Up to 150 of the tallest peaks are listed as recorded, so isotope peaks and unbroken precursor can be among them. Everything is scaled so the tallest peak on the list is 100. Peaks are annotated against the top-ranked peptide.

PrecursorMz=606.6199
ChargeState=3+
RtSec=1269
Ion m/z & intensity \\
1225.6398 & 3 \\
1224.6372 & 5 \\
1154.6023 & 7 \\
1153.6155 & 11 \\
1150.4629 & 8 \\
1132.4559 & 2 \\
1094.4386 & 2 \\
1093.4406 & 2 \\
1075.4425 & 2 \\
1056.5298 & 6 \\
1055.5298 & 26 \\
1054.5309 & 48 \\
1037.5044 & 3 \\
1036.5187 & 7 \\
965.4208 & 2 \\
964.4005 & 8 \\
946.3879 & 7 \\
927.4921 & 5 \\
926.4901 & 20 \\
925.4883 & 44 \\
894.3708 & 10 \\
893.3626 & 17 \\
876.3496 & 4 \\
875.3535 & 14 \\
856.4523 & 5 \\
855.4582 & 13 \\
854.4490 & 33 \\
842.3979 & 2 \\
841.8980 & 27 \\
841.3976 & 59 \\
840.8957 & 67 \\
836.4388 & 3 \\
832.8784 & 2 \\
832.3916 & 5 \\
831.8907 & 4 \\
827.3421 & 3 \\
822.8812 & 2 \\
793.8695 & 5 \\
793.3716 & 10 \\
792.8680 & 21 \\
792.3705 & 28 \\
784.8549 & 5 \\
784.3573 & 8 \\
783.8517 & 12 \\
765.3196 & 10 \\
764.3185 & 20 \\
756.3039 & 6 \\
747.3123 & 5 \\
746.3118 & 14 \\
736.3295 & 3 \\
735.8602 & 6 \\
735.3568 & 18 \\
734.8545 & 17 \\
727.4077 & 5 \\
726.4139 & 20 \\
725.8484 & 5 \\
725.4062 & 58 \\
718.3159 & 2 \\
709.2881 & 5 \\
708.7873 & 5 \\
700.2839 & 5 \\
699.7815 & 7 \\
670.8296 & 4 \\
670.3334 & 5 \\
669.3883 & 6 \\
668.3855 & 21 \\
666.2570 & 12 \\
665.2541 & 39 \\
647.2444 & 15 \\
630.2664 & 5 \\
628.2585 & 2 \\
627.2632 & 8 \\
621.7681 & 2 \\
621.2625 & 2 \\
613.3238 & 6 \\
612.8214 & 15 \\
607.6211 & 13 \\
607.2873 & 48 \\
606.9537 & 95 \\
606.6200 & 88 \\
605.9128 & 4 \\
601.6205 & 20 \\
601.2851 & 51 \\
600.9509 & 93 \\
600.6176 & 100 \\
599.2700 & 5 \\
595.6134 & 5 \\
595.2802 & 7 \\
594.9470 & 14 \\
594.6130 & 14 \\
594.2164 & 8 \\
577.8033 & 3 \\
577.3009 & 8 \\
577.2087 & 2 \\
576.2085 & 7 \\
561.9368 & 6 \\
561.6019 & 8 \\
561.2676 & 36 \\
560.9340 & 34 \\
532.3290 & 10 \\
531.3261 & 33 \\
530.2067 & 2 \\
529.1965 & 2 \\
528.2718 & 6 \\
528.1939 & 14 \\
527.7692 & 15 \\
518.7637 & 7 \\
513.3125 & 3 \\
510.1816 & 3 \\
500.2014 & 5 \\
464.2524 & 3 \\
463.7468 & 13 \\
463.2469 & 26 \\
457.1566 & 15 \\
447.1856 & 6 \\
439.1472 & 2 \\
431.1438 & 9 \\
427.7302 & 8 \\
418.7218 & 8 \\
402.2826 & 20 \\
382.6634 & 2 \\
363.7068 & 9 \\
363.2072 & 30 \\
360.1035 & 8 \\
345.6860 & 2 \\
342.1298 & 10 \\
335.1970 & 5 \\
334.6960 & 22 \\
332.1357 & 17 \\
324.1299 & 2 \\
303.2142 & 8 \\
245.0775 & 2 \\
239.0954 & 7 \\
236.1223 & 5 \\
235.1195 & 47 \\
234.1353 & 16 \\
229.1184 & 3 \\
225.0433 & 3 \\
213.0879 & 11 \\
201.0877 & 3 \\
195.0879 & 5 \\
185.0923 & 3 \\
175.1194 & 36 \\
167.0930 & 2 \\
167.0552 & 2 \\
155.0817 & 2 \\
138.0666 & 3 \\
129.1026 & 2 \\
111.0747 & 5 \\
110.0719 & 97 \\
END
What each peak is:
y1+ +R 175.1194
y2+ +K 303.2142
y3+ +V 402.2826
y4+ +E 531.3261
y5+ +H 668.3855
y5++ 334.6960
y6+ +G 725.4062
y6++ 363.2072
y7+ +E 854.4490
y7++ 427.7302
y8+ +A 925.4883
y8++ 463.2469
y9+ +E 1054.5309
y9++ 527.7692
y10++ +V 577.3009
y11+ +A 1224.6372
y11++ 612.8214
y12++ +D 670.3334
y13++ +E 734.8545
y14++ +D 792.3705
y15++ +P 840.8957
y15+++ 560.9340
b2+ +HP 235.1195
b5+ +DED 594.2164
b6+ +A 665.2541
b7+ +V 764.3185
b7++ 382.6634
b8+ +E 893.3626
b8++ 447.1856
b9+ +A 964.4005
b10+ +E 1093.4406
b11+ +G 1150.4629
b13++ +HE 708.7873
y4-H2O+ 513.3125
y7-H2O+ 836.4388
y7-H2O++ 418.7218
y9-H2O+ 1036.5187
y9-NH3+ 1037.5044
y9-H2O++ 518.7637
y13-H2O++ 725.8484
y14-NH3++ 783.8517
y15-H2O++ 831.8907
b3-H2O+ 332.1357
b5-H2O+ 576.2085
b6-H2O+ 647.2444
b7-H2O+ 746.3118
b8-H2O+ 875.3535
b9-H2O+ 946.3879
b10-H2O+ 1075.4425
b11-H2O+ 1132.4559
b13-H2O++ 699.7815
a7+ 736.3295
parent-H2O+++ 600.6176
parent+++ 606.6200
internal-GH-CO 167.0930
internal-PD-CO 185.0923
internal-GH 195.0879
internal-EA 201.0877
internal-PD 213.0879
internal-VE 229.1184
internal-DE 245.0775
internal-EGH 324.1299
internal-PDE 342.1298
internal-DED 360.1035
internal-DEDA 431.1438
internal-PDED 457.1566
internal-PDEDA 528.1939
internal-PDEDAV 627.2632
imm(H) 110.0719
imm(H) 13C 111.0747
b2+ 13C 236.1223
y5++ 13C 335.1970
y6++ 13C 363.7068
y8++ 13C 463.7468
y8++ 13C2 464.2524
y9++ 13C 528.2718
internal-PDEDA 13C 529.1965
y4+ 13C 532.3290
y15+++ 13C 561.2676
y15+++ 13C2 561.6019
y15+++ 13C3 561.9368
b5-H2O+ 13C 577.2087
y10++ 13C 577.8033
parent-H2O+++ 13C 600.9509
parent-H2O+++ 13C2 601.2851
parent-H2O+++ 13C3 601.6205
parent+++ 13C 606.9537
parent+++ 13C2 607.2873
parent+++ 13C3 607.6211
y11++ 13C 613.3238
b6+ 13C 666.2570
y5+ 13C 669.3883
y12++ 13C 670.8296
b13-H2O++ 13C 700.2839
b13++ 13C 709.2881
y6+ 13C 726.4139
y13++ 13C 735.3568
y13++ 13C2 735.8602
b7-H2O+ 13C 747.3123
b7+ 13C 765.3196
y14-NH3++ 13C 784.3573
y14-NH3++ 13C2 784.8549
y14++ 13C 792.8680
y14++ 13C2 793.3716
y14++ 13C3 793.8695
y15-H2O++ 13C 832.3916
y15++ 13C 841.3976
y15++ 13C2 841.8980
y15++ 13C3 842.3979
y7+ 13C 855.4582
b8-H2O+ 13C 876.3496
b8+ 13C 894.3708
y8+ 13C 926.4901
y8+ 13C2 927.4921
y9+ 13C 1055.5298
y9+ 13C2 1056.5298
b10+ 13C 1094.4386
y11+ 13C 1225.6398
Candidate: HPDEDAVEAEGHEVKR
Assignment confidence: 99%
Other contenders: nothing close
Elemental formula: C75H116N24O29
Monoisotopic mass: 1816.8340 Da
Protein match: Serine/threonine-protein phosphatase 4 regulatory subunit 2 (PPP4R2, Q9NY27)
Location: 232-247
Protein's organism: Homo sapiens
Order not fixed by the main ion series: none

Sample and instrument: This sample is of Homo sapiens origin. The peptides result from digestion with trypsin. Fragmented using HCD.